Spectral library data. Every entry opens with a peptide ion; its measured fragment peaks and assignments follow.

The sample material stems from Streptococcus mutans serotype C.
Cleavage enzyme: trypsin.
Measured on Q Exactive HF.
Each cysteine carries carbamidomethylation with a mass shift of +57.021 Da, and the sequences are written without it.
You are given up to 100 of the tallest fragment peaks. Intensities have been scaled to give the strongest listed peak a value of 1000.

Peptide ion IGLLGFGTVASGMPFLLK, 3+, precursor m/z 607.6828
143.118/81 "a2"
147.113/146 "y1"
171.113/169 "b2"
199.180/92
217.133/142 "int(PF-28)"
239.176/157
245.129/469 "int(PF)"
260.198/140 "y2"
262.156/87
284.197/365 "b3"
303.671/815
358.211/592 "int(PFL)"
373.284/165 "y3"
488.286/111
505.255/128
557.316/99
617.400/1000 "y5"
628.343/292
741.426/447 "b8-18"
783.364/271
805.461/358 "y7"
807.482/116
854.397/126
892.496/653 "y8"
963.539/504 "y9"
964.529/163
Probability correct: 99%

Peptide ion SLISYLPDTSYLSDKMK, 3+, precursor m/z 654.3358
136.076/629 "imm. Y"
147.113/72 "y1"
159.091/47
173.128/1000 "a2"
175.119/64
200.139/42
201.123/466 "b2"
213.086/87 "int(PD)"
223.108/317 "int(SY-28)"
251.103/223 "int(SY)"
251.150/51
303.685/341
346.176/183 "int(ISY-18)"
364.188/68 "int(ISY)"
416.255/42
608.306/73 "y5"
642.807/162 "y11^2"
721.383/47 "y6"
884.447/85 "y7"
971.476/54 "y8"
1072.524/74 "y9"
1187.561/66 "y10"
1284.615/634 "y11"
Probability correct: 99%

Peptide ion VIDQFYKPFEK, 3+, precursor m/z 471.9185
101.071/156 "imm. Q"
102.055/35 "imm. E"
110.071/573
120.081/197 "imm. F"
127.087/41
129.065/40
129.102/470 "y1-18"
130.087/196 "y1-17"
133.060/318
136.075/206 "imm. Y"
143.118/141
147.113/198 "y1"
155.081/267
158.092/27
159.112/38
167.093/46
171.112/29
175.119/239
183.113/36
185.165/676 "a2"
187.107/26
195.087/101
201.123/89
213.160/103 "b2"
216.098/70
216.831/138
217.134/37
217.629/76
221.103/25
226.083/83
227.066/150
228.133/22
229.118/82
231.627/23
240.135/29
240.169/22
244.092/608
245.129/69
258.144/116 "y2-18"
267.108/30
268.164/34
271.176/26
276.155/104 "y2"
283.145/39
288.202/120
288.646/28
292.166/46
297.192/23
325.187/43
357.177/110 "int(IDQ)"
365.190/25
374.173/172 "int(PFE)"
384.261/25
391.161/170 "int(DQF)"
392.174/28
401.287/149
412.259/28
423.223/75 "y3"
439.238/23
462.244/79
479.755/92 "y7^2"
500.353/239
502.266/125 "y4-18"
520.276/1000 "y4"
534.778/123 "y8-18^2"
535.272/175 "y8-17^2"
542.275/33
550.270/30
554.222/27 "int(DQFY)"
576.289/28
577.281/28
599.420/196
601.297/110 "y9^2"
601.797/139 "y9^2 M+1"
630.362/31 "y5-18"
648.371/197 "y5"
654.365/32
657.841/46 "y10^2"
665.331/29
686.452/454
751.410/26
751.917/40
811.434/263 "y6"
823.520/156
940.491/30 "y7-18"
946.462/30
952.557/128
958.499/336 "y7"
1069.533/27 "y8-17"
1070.522/26
1080.601/46
1193.694/45
1194.682/26
1201.589/35 "y9"
1307.702/35
1308.749/25
Probability correct: 99%